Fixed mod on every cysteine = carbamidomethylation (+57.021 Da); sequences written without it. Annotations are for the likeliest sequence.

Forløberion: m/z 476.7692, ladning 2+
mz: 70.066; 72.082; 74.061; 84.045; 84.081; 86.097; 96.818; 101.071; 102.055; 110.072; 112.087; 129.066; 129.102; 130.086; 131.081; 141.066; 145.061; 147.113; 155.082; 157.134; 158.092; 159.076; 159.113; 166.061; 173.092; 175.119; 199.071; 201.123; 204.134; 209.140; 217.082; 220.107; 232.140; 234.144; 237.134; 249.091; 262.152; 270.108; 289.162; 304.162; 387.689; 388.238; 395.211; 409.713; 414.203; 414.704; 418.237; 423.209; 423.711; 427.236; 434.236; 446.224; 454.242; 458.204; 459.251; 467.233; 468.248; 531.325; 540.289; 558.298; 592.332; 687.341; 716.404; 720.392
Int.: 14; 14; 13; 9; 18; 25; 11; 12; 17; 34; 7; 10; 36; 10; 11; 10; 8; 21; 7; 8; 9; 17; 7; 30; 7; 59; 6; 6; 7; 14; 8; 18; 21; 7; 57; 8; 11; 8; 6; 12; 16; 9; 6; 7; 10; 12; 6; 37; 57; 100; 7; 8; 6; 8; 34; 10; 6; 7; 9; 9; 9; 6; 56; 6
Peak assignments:
- V immonium, 72.082
- Q-NH3 immonium, 84.045
- K-NH3 immonium, 84.081
- L/I immonium, 86.097
- Q immonium, 101.071
- H immonium, 110.072
- R-NH3 immonium, 112.087
- y1-NH3, 158.092
- y1, 175.119
- a2, 209.140
- b2, 237.134
- y3, 418.237
- y7++, 427.236
- y4, 531.325
- y6, 716.404
Plausible peptides:
* VHGQIKDR	0.95
PTMs: none
Molecular formula: C40H69N15O12
Precursor mass error: -1.2 ppm
Explained intensity: 40%
Cleavages seen: 5 of 7

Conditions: Experimental condition: organism: Synechococcus; treatment: cyanophage infection. Proteins were proteolysed with trypsin. Peptides were fragmented with HCD and the spectra were recorded on Q Exactive.